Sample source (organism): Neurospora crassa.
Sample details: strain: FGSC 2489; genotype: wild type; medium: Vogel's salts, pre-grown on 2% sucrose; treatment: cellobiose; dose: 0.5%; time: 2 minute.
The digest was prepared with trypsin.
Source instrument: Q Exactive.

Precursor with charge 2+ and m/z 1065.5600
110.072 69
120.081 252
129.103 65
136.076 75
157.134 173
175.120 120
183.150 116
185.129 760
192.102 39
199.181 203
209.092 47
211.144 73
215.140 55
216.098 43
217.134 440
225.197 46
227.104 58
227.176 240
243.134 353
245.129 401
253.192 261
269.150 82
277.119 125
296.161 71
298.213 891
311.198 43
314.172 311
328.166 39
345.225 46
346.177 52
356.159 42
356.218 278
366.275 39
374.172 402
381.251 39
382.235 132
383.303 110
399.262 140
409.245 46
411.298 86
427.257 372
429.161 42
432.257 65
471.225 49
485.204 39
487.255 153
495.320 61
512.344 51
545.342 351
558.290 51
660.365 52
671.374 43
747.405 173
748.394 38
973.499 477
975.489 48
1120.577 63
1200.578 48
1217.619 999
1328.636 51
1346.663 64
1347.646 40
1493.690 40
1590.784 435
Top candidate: LALLEPFEPFPESDLSGLR - 0.99
Molecular formula: C99H152N22O30
Precursor mass error: +0.5 ppm
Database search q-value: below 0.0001
Taxon: Neurospora crassa
Assignments: 175.120 = y1+, 345.225 = y3+, 432.257 = y4+, 545.342 = y5+, 660.365 = y6+, 747.405 = y7+, 973.499 = y9+, 487.255 = y9++, 1120.577 = y10+, 1217.619 = y11+, 1346.663 = y12+, 1590.784 = y14+, 185.129 = b2+, 298.213 = b3+, 411.298 = b4+, 157.134 = a2+, 383.303 = a4+, 199.181 = int. LL-CO, 209.092 = int. EP-H2O, 215.140 = int. LE-CO, 217.134 = int. PF-CO, 227.104 = int. EP, 227.176 = int. LL, 243.134 = int. LE, 245.129 = int. PF, 277.119 = int. FE, 356.159 = int. EPF-H2O, 356.218 = int. LLE, 374.172 = int. EPF, 427.257 = int. ALLE, 429.161 = int. PESD, 471.225 = int. PFEP, 120.081 = imm. F